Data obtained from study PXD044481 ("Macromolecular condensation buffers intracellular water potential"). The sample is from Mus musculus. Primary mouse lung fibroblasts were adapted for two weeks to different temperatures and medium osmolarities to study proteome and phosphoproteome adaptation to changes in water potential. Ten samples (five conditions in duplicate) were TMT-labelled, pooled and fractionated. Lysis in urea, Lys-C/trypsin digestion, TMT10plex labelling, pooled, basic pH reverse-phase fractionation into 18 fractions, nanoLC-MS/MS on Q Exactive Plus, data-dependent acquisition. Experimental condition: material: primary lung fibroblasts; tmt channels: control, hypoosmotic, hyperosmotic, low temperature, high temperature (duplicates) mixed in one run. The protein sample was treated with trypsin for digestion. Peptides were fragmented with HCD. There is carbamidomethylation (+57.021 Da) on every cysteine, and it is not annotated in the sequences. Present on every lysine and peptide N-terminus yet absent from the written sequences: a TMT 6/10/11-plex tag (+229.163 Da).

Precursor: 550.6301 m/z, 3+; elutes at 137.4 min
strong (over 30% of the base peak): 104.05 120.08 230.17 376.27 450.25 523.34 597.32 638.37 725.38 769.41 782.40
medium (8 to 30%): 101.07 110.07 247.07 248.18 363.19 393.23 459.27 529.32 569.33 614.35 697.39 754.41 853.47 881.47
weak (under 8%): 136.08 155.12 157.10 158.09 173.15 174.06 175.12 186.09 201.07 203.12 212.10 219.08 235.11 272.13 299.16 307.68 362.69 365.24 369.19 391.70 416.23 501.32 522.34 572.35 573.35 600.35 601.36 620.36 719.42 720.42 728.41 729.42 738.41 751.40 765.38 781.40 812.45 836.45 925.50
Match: YGFQGVMDFK
Probability: 0.99
PTMs: only the fixed ones
Formula: C72[13C]8H118N14[15N]2O19S
Error: -0.3 ppm
Bond coverage: 9 of 9
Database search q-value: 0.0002
Measured neutral mass: 1648.868 Da
Fragment assignments: b5 = 782.40, y2 = 523.34, Imm-F = 120.08, y1 = 376.27, y3 = 638.37, b3 = 597.32, cleaved tag = 230.17, b2 = 450.25, b4 = 725.38, Imm-M = 104.05, y4 = 769.41, a3 = 569.33, Imm-Q = 101.07, a6 = 853.47, b1 = 393.23, a4 = 697.39, b6 = 881.47, int. MD = 247.07, a5 = 754.41, a1 = 365.24, int. MD-28 = 219.08, Imm-Y = 136.08, b5-17 = 765.38, y3-18 = 620.36, int. QG-28 = 158.09, y4-18 = 751.40, y6 = 925.50, int. QG = 186.09, int. GV = 157.10
Likely also present: EGIAQTVFLGLNR [z=3] - y1 = 175.12, b2 = 416.23, y4 = 459.27, b3 = 529.32, y5 = 572.35, b4 = 600.35, y6 = 719.42, b5 = 728.41